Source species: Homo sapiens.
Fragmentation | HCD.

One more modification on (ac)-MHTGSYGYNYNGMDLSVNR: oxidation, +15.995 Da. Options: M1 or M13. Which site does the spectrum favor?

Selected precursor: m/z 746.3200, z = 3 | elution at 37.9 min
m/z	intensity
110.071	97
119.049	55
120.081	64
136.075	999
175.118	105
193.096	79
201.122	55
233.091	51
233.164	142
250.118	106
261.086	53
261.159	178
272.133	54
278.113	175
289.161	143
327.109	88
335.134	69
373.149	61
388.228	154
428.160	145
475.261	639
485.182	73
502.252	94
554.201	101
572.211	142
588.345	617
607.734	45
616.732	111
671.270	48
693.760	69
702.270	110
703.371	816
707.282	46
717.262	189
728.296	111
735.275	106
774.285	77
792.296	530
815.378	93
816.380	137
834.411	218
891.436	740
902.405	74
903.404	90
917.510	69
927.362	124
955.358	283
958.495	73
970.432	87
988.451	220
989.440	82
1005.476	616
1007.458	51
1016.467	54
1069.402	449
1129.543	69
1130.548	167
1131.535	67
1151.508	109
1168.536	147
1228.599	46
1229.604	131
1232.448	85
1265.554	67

So it is M1: (ac)-M(ox)HTGSYGYNYNGMDLSVNR. On the basis of b_7 at 792.296, y_8 at 891.436 and y_9 at 1005.476, the site that fits is M1, not M13.

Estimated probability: 0.99
Labelled peaks:
175.118: y_1
289.161: y_2
388.228: y_3
475.261: y_4
588.345: y_5
703.371: y_6
834.411: y_7
891.436: y_8
1005.476: y_9
1168.536: y_10
327.109: b_2
428.160: b_3
485.182: b_4
572.211: b_5
735.275: b_6
792.296: b_7
955.358: b_8
1069.402: b_9
616.732: b_10++
702.270: b_12++
272.133: y_2-NH3
988.451: y_9-NH3
1151.508: y_10-NH3
1265.554: y_11-NH3
554.201: b_5-H2O
717.262: b_6-H2O
728.296: b_7-CH4SO
774.285: b_7-H2O
607.734: b_10-H2O++
693.760: b_12-NH3++
707.282: a_6
927.362: a_8
201.122: internal LS
250.118: internal YN-CO
278.113: internal YN
335.134: internal GYN
110.071: H immonium
136.075: Y immonium